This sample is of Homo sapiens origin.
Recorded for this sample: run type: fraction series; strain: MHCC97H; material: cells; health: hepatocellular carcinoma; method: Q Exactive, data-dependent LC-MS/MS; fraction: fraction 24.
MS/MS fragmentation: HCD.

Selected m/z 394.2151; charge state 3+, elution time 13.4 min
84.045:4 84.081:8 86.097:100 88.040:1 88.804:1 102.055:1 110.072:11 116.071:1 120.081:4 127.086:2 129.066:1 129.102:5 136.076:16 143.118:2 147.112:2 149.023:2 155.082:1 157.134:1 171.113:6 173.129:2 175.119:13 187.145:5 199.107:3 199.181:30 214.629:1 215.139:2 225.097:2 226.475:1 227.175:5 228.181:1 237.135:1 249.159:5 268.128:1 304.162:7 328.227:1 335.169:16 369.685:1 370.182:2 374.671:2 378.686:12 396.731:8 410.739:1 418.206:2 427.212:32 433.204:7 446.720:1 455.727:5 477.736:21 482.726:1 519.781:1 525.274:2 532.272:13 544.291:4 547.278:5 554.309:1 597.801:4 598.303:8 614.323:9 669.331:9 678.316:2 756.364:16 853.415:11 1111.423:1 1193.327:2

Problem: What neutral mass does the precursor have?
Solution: 1179.623 Da; that is (m/z − 1.00728) times 3.

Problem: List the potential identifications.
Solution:
#1 IITPSHVEER, probability 0.99

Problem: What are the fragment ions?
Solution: 84.045 immonium E-H2O, 86.097 immonium L/I, 102.055 immonium E, 110.072 immonium H, 171.113 int TP-CO, 175.119 y1, 187.145 int IT-CO, 199.107 int TP, 199.181 a2, 215.139 int IT, 225.097 int SH, 227.175 b2, 237.135 int HV, 304.162 y2, 328.227 b3, 335.169 y5++, 378.686 y6++, 418.206 y7-H2O++, 427.212 y7++, 433.204 y3, 477.736 y8++, 525.274 y9-H2O++, 532.272 y4, 669.331 y5, 756.364 y6, 853.415 y7